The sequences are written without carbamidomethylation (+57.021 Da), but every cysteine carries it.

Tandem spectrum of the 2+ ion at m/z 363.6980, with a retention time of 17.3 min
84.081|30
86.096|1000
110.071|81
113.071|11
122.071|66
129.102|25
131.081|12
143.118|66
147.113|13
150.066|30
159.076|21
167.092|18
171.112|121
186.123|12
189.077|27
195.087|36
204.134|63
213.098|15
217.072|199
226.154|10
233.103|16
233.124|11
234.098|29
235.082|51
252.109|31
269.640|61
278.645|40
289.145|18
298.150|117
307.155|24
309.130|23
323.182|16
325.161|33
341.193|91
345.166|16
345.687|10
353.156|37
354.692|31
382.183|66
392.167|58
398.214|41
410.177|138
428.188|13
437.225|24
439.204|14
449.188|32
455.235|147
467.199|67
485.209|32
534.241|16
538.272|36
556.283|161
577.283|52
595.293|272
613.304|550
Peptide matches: {"IGTGGHGK": "99%"}
Mods: none
Elemental formula: C30H51N11O10
Calculated mass: 725.3820 Da
Intensity explained: 75%
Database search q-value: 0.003
Neutral mass: 725.381 Da
Peptide ends: one end was not made by the enzyme
Assignments:
147.11,y1
204.13,y2
341.19,y3
398.21,y4
455.24,y5
556.28,y6
278.65,y6^2
613.30,y7
307.16,y7^2
171.11,b2
129.10,y1-18
186.12,y2-18
323.18,y3-18
538.27,y6-18
269.64,y6-18^2
595.29,y7-18
298.15,y7-18^2
143.12,a2
354.69,precursor-18^2
131.08,GT-28 internal
159.08,GT internal
167.09,GH-28 internal
195.09,GH internal
252.11,GGH internal
309.13,GGHG internal
353.16,TGGH internal
84.08,imm. K-17
86.10,imm. L/I
110.07,imm. H

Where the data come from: The sample analysed here came from Arabidopsis thaliana. Sample conditions: material: seedlings, MIK2-HA gel band; genotype: 35S::MIK2-HA overexpression; time: 2 weeks; medium: 1/2 MS plates; extract: anti-HA immunoprecipitation, in-gel trypsin digest. Digested with trypsin. Mass spectrometer: Orbitrap Fusion Lumos. Fragmentation method: HCD.